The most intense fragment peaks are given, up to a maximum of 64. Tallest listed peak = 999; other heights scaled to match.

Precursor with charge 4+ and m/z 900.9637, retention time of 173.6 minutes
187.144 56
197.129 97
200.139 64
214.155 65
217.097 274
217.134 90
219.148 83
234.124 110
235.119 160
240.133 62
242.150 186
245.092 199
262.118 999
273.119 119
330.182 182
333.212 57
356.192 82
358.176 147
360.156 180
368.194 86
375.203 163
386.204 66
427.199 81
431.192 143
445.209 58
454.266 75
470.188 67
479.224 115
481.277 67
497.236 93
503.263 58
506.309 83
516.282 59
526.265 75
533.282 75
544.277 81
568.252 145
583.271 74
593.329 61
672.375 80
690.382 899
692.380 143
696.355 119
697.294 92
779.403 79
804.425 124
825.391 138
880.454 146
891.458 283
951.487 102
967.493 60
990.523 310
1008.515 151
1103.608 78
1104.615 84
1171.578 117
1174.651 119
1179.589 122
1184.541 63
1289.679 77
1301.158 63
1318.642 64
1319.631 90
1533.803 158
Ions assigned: 333.212 = y3 +SVK; 593.329 = y5 +PY; 690.382 = y6 +P; 804.425 = y7 +N; 891.458 = y8 +S; 990.523 = y9 +V; 1103.608 = y10 +I; 1174.651 = y11 +A; 1289.679 = y12 +D; 1533.803 = y14 +PF; 1179.589 = y21++; 262.118 = b2 +FN; 375.203 = b3 +I; 503.263 = b4 +Q; 672.375 = y6-H2O; 245.092 = b2-NH3; 358.176 = b3-NH3; 234.124 = a2; 214.155 = int IQ-CO; 235.119 = int PH; 242.150 = int IQ; 273.119 = int GNT; 356.192 = int NIQ; 360.156 = int PFD; 386.204 = int LGNT; 431.192 = int PFDA; 445.209 = int PPYS; 544.277 = int PFDAI; 568.252 = int PHFAD; 697.294 = int PHFADE; 1104.615 = y10 isotope
Possible peptides:
  FNIQLGNTLLEPHFADEKPFDAIVSNPPYSVK, 90%
Modifications: none; Elemental formula: C167H250N40O49; Mass error: -1.2 ppm; Matched intensity: 63%; Bond coverage: 14 of 31; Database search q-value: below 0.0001; Protein: site-specific DNA-methyltransferase (adenine-specific) (hsdM-2, Q8KBA8); Position in protein: 275-306; Stretches of unproven order: F1-N2, L5-E11, P12-K18, P19-F20, P28-Y29, S30-K32
Probable second peptide in the scan: FVPEENIIVGNVAFYGATSGEAFIR (3+, m/z 900.79): 506.309 = y4; 779.403 = y7; 880.454 = y8; 951.487 = y9; 1008.515 = y10; 1171.578 = y11; 1318.642 = y12

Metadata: The sample is from Chlorobaculum tepidum TLS. The sample: material: whole cell lysate; time: 40 hours post incubation. Proteolysis: trypsin. Acquired with HCD fragmentation.